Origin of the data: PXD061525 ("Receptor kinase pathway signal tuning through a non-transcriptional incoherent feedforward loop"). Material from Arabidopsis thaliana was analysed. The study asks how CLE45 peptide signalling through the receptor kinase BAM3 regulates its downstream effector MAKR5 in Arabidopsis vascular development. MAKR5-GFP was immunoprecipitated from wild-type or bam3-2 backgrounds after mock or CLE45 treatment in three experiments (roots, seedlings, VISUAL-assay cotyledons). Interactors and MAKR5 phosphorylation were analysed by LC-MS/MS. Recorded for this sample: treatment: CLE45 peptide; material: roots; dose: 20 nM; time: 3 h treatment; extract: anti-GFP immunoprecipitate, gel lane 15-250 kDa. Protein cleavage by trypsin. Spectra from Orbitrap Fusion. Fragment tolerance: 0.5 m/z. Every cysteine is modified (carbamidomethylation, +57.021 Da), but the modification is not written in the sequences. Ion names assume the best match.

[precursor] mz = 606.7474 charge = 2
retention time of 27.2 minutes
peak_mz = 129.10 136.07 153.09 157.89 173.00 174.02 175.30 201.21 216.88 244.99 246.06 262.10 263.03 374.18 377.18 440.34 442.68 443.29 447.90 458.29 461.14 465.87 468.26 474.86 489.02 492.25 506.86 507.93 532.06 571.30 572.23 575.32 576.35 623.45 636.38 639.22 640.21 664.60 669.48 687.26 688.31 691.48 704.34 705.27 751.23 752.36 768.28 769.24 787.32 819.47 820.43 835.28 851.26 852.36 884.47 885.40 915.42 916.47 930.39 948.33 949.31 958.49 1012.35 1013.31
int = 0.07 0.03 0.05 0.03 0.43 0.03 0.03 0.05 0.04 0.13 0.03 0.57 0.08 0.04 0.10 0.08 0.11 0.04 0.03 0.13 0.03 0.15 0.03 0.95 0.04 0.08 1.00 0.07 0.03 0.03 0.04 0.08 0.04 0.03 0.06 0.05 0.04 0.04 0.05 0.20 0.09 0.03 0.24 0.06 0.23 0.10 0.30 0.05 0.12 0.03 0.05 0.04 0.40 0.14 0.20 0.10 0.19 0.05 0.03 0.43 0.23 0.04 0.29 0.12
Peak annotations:
- y2, 262.10
- y3, 377.18
- y4, 492.25
- y5, 639.22
- y6, 768.28
- y7, 915.42
- y7 2+, 458.29
- y8, 1012.35
- y8 2+, 506.86
- b2, 201.21
- y6-NH3, 751.23
- a2, 173.00
- y6-NH3 isotope, 752.36
- y6 isotope, 769.24
- y7 isotope, 916.47
- y8 isotope, 1013.31
Likeliest peptide: SLPM[Oxidation]EM[Oxidation]DDSR, 0.99
Modifications: oxidation on M4 and oxidation on M6; Molecular formula: C46H77N13O21S2; Calculated monoisotopic mass: 1211.4798 Da; Matched intensity: 43%; Bonds covered: 7 of 9; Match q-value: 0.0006; Measured neutral mass: 1211.480 Da